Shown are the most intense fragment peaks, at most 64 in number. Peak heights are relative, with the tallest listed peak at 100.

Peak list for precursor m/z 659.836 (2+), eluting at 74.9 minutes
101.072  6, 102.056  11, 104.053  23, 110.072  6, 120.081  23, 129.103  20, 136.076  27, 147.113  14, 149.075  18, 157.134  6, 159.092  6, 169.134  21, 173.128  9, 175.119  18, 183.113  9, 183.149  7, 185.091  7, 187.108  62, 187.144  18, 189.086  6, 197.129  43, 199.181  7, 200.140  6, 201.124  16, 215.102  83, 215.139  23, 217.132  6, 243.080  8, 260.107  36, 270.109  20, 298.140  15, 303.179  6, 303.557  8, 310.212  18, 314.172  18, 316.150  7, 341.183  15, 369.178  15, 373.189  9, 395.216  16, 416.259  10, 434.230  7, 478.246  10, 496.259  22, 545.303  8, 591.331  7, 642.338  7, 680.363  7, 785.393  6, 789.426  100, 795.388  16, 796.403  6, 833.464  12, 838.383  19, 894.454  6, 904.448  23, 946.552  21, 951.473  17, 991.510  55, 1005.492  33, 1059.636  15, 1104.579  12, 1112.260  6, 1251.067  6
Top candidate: DVVTDPFELAGR
Estimated probability: 99%
Other candidates: nothing close
Modifications: none
Molecular formula: C58H91N15O20
Theoretical neutral mass: 1317.6565 Da
Matched intensity: 40%
Bond coverage: 8 of 11
Source protein: Arsenite methyltransferase (AS3MT, Q58DQ0)
Protein positions: 341-352
Residues whose order the peaks leave open: D1-V2, P6-F7, A10-G11
Annotation: 175.12 [y1], 303.18 [y3], 416.26 [y4], 545.30 [y5], 789.43 [y7], 395.22 [y7^2], 904.45 [y8], 1005.49 [y9], 1104.58 [y10], 215.10 [b2], 314.17 [b3], 187.11 [a2], 298.14 [VTD-H2O internal], 316.15 [VTD internal], 102.06 [imm(E)], 120.08 [imm(F)]
Probably co-isolated: ITLPVDFVTADK [z=2] - 147.11 [y1], 215.14 [b2], 680.36 [y6], 795.39 [y7], 894.45 [y8], 991.51 [y9]

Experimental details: Sample source (organism): Bos taurus. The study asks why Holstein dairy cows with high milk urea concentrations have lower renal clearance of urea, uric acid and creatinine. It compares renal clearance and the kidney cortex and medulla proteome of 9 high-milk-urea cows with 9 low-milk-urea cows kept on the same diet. Recorded for this sample: strain: German Holstein; material: kidney cortex and medulla; medium: total mixed ration, 15% crude protein. Protease used: trypsin. Acquisition was done on Q Exactive HF.